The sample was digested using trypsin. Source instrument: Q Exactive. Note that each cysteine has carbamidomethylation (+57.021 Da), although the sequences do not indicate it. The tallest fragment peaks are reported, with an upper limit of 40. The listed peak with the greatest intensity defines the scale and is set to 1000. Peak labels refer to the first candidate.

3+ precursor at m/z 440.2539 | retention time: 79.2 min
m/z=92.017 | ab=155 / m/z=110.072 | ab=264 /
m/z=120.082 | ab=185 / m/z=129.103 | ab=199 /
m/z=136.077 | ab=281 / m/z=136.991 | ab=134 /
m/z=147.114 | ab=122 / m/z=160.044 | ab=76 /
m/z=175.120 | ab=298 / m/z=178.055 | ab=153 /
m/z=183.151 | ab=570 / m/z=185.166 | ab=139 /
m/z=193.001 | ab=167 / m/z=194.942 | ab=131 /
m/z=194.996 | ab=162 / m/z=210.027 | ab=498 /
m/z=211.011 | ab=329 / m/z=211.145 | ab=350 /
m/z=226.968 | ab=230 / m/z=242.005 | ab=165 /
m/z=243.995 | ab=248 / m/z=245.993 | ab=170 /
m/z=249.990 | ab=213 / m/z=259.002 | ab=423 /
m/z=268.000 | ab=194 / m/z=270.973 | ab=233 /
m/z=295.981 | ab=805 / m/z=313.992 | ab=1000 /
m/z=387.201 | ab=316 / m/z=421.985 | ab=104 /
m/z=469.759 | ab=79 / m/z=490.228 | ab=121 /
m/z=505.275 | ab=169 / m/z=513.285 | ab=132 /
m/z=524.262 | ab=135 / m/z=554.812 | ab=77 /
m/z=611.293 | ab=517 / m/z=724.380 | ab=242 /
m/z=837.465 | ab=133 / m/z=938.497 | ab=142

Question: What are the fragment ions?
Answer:
110.072  imm(H)
175.120  y1
183.151  a2
211.145  b2
387.201  y3
469.759  y8 2+
505.275  y9 2+
524.262  y4
554.812  y10 2+
611.293  y5
724.380  y6
837.465  y7

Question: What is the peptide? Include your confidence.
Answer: PLVATLISHPDR, probability 0.99